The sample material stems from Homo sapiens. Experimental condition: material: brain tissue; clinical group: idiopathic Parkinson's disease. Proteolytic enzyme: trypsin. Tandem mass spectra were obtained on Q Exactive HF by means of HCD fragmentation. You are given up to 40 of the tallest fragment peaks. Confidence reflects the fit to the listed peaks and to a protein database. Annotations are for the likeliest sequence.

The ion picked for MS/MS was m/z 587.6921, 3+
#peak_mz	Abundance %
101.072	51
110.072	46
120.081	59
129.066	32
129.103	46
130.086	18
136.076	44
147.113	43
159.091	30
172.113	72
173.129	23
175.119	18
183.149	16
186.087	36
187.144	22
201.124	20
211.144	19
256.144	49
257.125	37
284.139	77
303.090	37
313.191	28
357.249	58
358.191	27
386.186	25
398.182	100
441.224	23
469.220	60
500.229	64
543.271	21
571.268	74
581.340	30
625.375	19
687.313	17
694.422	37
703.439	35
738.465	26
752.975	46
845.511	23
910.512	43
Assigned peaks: y3+ 357.249; a2+ 101.072; y1-H2O+ 129.103; imm H 110.072; y13++ 752.975; y1+ 147.113; y8+ 910.512; b3+ 257.125; y6+ 694.422; y12++ 703.439; b2+ 129.066; y5+ 581.340; b6++ 313.191; b7+ 738.465; y15++ 845.511; b6+ 625.375; y1-NH3+ 130.086
Top hit: AGQVIRIICILSHPIK [secure]
Mods: none | Elemental formula: C80H141N23O19S | Calculated monoisotopic mass: 1760.0495 Da | Precursor mass error: +2.8 ppm | Cleavages seen: 11 of 15 | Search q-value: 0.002 | Species: Homo sapiens | Observed mass: 1760.054 Da